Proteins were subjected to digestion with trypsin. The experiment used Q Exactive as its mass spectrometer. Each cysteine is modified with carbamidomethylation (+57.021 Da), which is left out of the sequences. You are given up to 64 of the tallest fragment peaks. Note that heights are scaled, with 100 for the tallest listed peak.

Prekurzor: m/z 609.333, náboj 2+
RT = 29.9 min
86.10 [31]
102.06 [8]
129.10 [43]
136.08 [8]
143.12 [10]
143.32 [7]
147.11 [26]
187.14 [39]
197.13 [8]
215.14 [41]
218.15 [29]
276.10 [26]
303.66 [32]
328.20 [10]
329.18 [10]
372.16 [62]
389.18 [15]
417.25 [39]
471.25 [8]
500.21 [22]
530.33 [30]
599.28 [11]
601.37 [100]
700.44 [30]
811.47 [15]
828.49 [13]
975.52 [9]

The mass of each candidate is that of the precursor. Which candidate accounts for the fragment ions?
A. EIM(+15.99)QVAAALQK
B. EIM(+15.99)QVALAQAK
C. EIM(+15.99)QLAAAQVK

Select B (EIM(+15.99)QVALAQAK). Matches (b and y ions) = 6 for A, 8 for B and 4 for C.

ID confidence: 99%
What each peak is:
- 86.10: imm. L/I
- 102.06: a1
- 129.10: y1-H2O
- 147.11: y1
- 215.14: a2
- 218.15: y2
- 276.10: internal M(+15.99)Q
- 328.20: y3-H2O
- 329.18: y3-NH3
- 372.16: b3-H2O
- 389.18: internal IM(+15.99)Q
- 417.25: y4
- 500.21: b4-H2O
- 530.33: y5
- 599.28: b5-H2O
- 601.37: y6
- 700.44: y7
- 811.47: y8-NH3
- 828.49: y8
- 975.52: y9